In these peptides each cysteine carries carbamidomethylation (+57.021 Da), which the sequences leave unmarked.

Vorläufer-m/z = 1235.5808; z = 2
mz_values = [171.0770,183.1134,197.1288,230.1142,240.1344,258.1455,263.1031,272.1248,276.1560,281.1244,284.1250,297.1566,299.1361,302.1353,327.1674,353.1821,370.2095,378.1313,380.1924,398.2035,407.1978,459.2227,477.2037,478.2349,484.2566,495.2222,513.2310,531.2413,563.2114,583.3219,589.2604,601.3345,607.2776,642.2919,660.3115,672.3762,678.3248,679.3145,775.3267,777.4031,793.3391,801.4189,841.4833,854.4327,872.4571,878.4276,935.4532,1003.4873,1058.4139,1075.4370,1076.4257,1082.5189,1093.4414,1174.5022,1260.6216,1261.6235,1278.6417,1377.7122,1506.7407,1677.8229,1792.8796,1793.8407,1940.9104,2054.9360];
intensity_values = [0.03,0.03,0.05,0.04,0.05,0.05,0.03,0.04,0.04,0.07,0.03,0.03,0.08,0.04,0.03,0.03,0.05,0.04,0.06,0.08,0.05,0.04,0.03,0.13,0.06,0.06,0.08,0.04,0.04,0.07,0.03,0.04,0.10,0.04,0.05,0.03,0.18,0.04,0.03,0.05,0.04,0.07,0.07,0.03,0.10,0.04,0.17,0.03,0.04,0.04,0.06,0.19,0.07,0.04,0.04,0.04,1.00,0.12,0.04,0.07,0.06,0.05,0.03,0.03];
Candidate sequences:
- AGTSVDFDGNEVPVFGTVAEAMEK	99%
Formula: C107H164N26O39S
Explained intensity: 66%
Bonds covered: 14 of 23
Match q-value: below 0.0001
Stretches of unproven order: A1-T3, S4-V5, F7-D8, G9-N10, P13-V14, T17-A19, E23-K24
Peak annotations: 197.1288: int(VP), 230.1142: b3, 258.1455: y2-H2O, 263.1031: int(DF), 272.1248: int(AEA), 276.1560: y2, 284.1250: int(SVD-H2O), 299.1361: b4-H2O, 302.1353: int(SVD), 378.1313: int(DFD), 398.2035: b5-H2O, 407.1978: y3, 478.2349: y4, 513.2310: b6-H2O, 531.2413: b6, 589.2604: y5-H2O, 601.3345: int(PVFGTV), 607.2776: y5, 775.3267: b8-H2O, 793.3391: b8, 878.4276: y8, 935.4532: y9, 1075.4370: b11-H2O, 1076.4257: b11-NH3, 1082.5189: y10, 1093.4414: b11, 1174.5022: b12-H2O, 1260.6216: y12-H2O, 1261.6235: y12-NH3, 1278.6417: y12, 1377.7122: y13, 1506.7407: y14, 1677.8229: y16, 2054.9360: y19

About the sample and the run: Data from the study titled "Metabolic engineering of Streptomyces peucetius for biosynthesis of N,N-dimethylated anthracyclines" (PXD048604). Origin (species): Streptomyces peucetius subsp. caesius. The proteins were cleaved with trypsin. Fragmentation by HCD; spectra measured on Q Exactive HF.